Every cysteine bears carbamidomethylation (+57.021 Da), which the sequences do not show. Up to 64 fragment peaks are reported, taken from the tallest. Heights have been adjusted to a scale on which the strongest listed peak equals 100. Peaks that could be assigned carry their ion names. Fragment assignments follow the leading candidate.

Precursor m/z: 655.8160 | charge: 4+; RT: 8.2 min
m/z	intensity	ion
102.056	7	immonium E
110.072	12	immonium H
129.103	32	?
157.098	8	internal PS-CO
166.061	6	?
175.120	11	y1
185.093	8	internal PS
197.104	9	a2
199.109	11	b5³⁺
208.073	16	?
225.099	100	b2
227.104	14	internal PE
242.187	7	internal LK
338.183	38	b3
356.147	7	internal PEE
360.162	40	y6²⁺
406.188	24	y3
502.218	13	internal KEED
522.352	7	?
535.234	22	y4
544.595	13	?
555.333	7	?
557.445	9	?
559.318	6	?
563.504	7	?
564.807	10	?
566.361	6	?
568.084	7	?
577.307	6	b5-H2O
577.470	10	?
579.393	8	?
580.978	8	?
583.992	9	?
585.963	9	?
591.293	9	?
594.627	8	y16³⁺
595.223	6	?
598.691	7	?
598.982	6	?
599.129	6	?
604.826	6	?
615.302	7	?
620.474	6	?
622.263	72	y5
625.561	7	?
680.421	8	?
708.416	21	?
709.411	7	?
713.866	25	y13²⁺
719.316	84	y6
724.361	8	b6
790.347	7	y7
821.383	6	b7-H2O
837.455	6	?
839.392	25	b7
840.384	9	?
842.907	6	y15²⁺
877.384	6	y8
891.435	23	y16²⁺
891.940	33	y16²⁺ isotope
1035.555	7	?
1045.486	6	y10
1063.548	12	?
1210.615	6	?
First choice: SHLKEEDPEEPRKPASAPSEACR (almost certain)
PTMs: only the fixed ones; Elemental formula: C108H174N34O40S; Precursor mass error: +0.1 ppm; Intensity explained: 68%; Organism: Homo sapiens; Neutral mass: 2619.235 Da

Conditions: The sample comes from Homo sapiens. Sample conditions: material: peripheral blood mononuclear cells; treatment: inflammatory stimulation; extract: cytoplasmic protein fraction; method: Q Exactive, shotgun LC-MS/MS. Proteins were proteolysed with trypsin. For these spectra the fragmentation method was HCD.